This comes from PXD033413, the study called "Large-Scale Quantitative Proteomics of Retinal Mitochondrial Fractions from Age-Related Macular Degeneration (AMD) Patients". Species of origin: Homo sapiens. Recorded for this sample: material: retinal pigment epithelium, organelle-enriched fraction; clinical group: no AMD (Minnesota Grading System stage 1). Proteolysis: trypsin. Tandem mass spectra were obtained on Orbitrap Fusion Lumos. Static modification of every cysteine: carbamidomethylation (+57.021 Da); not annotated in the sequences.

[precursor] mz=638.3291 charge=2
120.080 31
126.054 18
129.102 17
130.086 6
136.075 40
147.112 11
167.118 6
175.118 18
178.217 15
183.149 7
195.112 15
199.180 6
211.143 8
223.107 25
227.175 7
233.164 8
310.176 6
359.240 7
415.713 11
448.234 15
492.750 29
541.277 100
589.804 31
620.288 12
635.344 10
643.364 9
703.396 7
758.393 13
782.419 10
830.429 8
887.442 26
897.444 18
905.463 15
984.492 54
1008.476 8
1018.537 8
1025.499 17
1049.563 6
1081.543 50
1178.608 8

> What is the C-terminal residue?
Arginine, written R.

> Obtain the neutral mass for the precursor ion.
The expression (m/z − 1.00728) × 2 evaluates to 1274.644 Da.

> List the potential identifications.
PPPPGPLGDCLR, secure

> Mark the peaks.
a2: 167.12
y1: 175.12
internal PL-CO: 183.15
b2: 195.11
internal PL: 211.14
y7^2: 415.71
y3: 448.23
y9^2: 492.75
y10^2: 541.28
y11^2: 589.80
y5: 620.29
y7: 830.43
y8: 887.44
y9: 984.49
y10: 1081.54
y11: 1178.61

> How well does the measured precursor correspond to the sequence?
The deviation from the calculated m/z of 638.3293 is -0.4 ppm.

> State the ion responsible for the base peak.
m/z: 541.277 | Ion: y10^2 | Description: the last 10 residues (PPGPLGDCLR), charge 2+

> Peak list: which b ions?
b2.